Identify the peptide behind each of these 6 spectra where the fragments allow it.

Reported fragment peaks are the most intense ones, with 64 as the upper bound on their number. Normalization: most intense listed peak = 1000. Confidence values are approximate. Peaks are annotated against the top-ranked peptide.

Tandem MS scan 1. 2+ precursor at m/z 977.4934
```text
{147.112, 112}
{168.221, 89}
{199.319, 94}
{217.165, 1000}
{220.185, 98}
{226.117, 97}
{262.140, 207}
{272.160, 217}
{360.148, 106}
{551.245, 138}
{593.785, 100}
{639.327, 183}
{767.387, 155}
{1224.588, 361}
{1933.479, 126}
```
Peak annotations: y1 at 147.112 | y2 at 262.140 | b3 at 272.160 | int(TSGN) at 360.148 | y5 at 639.327 | y6 at 767.387 | y10 at 1224.588
Hits:
1. TGLTSGNVTENLQTYIDK 90%
Theoretical neutral mass: 1952.9691 Da; Residues the ladder does not order: T1-L3, T4-V8, T9-L12, T14-I16

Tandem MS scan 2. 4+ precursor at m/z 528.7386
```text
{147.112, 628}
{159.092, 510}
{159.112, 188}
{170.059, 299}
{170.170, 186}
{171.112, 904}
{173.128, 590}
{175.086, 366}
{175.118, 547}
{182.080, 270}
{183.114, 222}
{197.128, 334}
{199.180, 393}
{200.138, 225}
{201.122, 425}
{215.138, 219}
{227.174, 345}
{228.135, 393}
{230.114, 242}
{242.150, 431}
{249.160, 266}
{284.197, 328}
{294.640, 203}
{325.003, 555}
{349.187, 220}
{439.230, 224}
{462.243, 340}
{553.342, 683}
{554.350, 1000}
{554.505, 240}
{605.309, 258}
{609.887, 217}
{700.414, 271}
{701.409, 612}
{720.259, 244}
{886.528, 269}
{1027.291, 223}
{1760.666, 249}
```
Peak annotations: y1 at 147.112 | b2 at 171.112 | b3 at 284.197
Hits:
1. VALGNYSADFEHNDAMTEK 60%
2. another sequence or form 40%

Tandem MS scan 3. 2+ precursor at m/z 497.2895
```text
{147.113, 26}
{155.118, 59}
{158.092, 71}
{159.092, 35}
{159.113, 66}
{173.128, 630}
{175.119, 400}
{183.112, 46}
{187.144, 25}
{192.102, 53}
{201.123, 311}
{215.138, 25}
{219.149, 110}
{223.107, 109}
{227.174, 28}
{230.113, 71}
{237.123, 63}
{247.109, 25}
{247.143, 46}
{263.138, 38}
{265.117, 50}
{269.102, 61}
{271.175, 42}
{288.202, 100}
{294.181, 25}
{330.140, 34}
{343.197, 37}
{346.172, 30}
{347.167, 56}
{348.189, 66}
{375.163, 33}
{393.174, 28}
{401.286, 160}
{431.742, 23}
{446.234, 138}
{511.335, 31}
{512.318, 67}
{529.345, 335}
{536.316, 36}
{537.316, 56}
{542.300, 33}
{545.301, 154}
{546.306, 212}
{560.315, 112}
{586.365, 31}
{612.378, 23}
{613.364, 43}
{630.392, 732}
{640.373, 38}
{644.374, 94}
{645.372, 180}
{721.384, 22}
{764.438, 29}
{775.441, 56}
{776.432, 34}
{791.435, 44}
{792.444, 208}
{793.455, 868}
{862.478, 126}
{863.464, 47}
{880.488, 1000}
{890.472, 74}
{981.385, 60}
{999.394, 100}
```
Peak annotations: y1-NH3 at 158.092 | a2 at 173.128 | y1 at 175.119 | b2-H2O at 183.112 | b2 at 201.123 | int(LL) at 227.174 | int(TQ) at 230.113 | int(YT-CO) at 237.123 | int(YT-H2O) at 247.109 | int(YT) at 265.117 | y2-NH3 at 271.175 | y2 at 288.202 | int(TQL) at 343.197 | b3-H2O at 346.172 | int(YTQ-H2O) at 375.163 | int(YTQ) at 393.174 | y3 at 401.286 | y7-H2O^2 at 431.742 | y4-H2O at 511.335 | y4-NH3 at 512.318 | y4 at 529.345 | y5-H2O at 612.378 | y5-NH3 at 613.364 | y5 at 630.392 | y6-H2O at 775.441 | y6-NH3 at 776.432 | y6 at 793.455 | y7-H2O at 862.478 | y7-NH3 at 863.464 | y7 at 880.488
Hits:
1. LSYTQLLR 99%
Theoretical neutral mass: 992.5655 Da; Residues the ladder does not order: none

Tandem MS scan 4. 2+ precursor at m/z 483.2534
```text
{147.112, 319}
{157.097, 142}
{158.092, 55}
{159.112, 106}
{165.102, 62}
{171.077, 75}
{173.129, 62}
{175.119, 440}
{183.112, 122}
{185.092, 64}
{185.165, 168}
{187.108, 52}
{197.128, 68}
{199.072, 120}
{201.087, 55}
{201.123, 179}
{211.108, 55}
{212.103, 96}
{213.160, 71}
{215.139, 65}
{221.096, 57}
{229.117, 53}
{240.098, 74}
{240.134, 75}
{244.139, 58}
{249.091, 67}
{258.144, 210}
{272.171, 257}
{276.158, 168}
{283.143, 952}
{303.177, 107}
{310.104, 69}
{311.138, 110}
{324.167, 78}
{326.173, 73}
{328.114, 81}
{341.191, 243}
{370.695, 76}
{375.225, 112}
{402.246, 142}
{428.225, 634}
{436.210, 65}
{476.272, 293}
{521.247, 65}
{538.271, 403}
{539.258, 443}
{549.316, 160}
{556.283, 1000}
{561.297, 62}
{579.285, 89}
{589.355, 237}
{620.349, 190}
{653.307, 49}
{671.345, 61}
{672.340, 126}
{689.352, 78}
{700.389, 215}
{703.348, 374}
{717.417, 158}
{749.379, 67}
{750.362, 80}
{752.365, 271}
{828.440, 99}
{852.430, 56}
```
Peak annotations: y1 at 147.112 | b2-CH4SO at 185.092 | a2 at 221.096 | b2 at 249.091 | y2-H2O at 258.144 | y2 at 276.158 | y3 at 375.225 | y4 at 476.272 | y5 at 589.355 | b6-H2O at 672.340 | y6-NH3 at 700.389 | y6 at 717.417
Hits:
1. M[Oxidation]TQLTVEK 99%
Theoretical neutral mass: 964.4899 Da; Residues the ladder does not order: M1-T2

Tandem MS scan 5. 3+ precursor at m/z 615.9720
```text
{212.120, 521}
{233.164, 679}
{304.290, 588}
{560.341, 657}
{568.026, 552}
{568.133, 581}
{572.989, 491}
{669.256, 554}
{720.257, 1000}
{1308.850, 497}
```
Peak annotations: y5 at 560.341 | b5 at 669.256
Hits:
1. [Gln->pyro-Glu]-QYHQEIEEFVSNLVK 60%
2. another sequence or form 40%

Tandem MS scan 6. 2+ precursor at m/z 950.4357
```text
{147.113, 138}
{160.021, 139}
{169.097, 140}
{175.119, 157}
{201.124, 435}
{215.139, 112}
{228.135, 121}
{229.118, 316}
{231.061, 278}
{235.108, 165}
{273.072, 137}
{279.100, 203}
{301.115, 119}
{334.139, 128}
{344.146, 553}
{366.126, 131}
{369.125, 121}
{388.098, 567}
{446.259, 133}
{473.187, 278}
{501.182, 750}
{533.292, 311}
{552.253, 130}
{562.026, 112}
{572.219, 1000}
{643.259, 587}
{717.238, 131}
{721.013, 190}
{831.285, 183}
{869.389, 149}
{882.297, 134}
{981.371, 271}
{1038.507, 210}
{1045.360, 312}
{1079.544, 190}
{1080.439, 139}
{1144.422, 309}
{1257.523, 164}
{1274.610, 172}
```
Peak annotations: y1 at 147.113 | a2 at 201.124 | b2 at 229.118 | int(AND) at 301.115 | int(DFA) at 334.139 | b3 at 344.146 | y4 at 446.259 | y5 at 533.292 | y10 at 1038.507
Hits:
1. DLDFANDASSM[Oxidation]LASAVEK 90%
Theoretical neutral mass: 1898.8568 Da; Residues the ladder does not order: D1-L2, F4-A8, S9-A13, A15-E17

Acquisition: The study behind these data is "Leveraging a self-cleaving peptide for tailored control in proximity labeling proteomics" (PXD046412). The sample was sourced from Homo sapiens. The study tests a T2A self-cleaving peptide and a non-cleavable mutant as matched controls for TurboID proximity labeling, so that the protein of interest is present in both experimental and control setups. It is applied to find interactors of the glucocorticoid receptor and the SARS-CoV-2 nucleocapsid and NSP7 proteins in doxycycline-inducible human cells. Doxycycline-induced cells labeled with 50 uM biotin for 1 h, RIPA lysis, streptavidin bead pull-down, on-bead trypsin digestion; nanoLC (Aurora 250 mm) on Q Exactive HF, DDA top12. Protein digestion was performed with trypsin. Acquisition instrument: Q Exactive HF. The peak lists were processed by MaxQuant, which moves fragments of known charge to their 1+ m/z.